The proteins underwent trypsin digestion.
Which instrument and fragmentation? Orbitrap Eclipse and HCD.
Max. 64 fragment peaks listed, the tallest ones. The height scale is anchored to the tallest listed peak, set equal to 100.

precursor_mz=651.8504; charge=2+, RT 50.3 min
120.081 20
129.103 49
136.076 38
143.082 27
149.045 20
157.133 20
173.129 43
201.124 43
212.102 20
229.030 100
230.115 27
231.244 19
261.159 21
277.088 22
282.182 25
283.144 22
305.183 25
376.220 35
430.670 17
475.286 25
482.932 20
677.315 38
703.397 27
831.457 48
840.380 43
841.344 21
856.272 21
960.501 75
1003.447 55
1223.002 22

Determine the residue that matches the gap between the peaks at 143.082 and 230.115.
Gap: 87.033 | Match: serine (S) | Residue mass: 87.032

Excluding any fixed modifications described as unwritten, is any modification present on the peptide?
No, nothing to report.

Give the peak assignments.
305.183 → y3
376.220 → y4
475.286 → y5
703.397 → y7
831.457 → y8
960.501 → y9
143.082 → b2
230.115 → b3
129.103 → y1-H2O
212.102 → b3-H2O

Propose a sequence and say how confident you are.
AASLEQEVVATGK
Reliability: confident, 99%